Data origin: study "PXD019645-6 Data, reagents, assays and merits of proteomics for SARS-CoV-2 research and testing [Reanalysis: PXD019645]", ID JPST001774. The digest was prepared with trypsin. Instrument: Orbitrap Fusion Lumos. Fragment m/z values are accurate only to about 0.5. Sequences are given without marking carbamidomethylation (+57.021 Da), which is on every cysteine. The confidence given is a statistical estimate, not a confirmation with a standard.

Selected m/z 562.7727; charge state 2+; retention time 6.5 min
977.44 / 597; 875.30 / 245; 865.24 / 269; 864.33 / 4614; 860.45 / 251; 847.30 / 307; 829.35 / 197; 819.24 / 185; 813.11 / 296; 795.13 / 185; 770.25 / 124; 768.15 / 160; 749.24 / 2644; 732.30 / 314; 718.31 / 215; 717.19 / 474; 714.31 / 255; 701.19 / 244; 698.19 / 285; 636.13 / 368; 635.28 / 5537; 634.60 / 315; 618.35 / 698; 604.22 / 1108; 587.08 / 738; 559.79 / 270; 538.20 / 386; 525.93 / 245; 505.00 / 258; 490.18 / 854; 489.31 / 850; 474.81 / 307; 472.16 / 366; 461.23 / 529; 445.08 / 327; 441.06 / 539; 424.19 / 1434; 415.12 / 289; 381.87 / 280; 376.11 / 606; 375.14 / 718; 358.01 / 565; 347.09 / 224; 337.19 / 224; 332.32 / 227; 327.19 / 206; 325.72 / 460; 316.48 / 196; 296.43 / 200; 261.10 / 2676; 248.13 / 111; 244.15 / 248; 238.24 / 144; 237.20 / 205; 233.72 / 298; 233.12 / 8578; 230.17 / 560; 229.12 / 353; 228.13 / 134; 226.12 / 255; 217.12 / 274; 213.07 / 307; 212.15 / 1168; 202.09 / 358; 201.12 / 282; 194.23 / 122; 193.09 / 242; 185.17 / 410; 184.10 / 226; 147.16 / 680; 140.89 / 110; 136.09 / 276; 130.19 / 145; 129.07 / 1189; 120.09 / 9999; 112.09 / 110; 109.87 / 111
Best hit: FLDNPNYNK [secure]
PTMs: none | Chemical formula: C51H73N13O16 | Explained intensity: 54% | Backbone bonds with an ion: 7 of 8 | Precursor neutral mass: 1123.531 Da | Residues whose order the peaks leave open: Y7-N8
Fragment ions:
- 129.07: y1-H2O
- 136.09: immonium Y
- 147.16: y1
- 233.12: a2
- 261.10: y2 or b2
- 375.14: y6^2+
- 424.19: y3
- 472.16: b4-H2O
- 489.31: y8^2+
- 490.18: b4
- 538.20: y4
- 635.28: y5
- 636.13: y5 M+1
- 701.19: b6
- 732.30: y6-NH3
- 749.24: y6
- 864.33: y7
- 865.24: y7 M+1
- 977.44: y8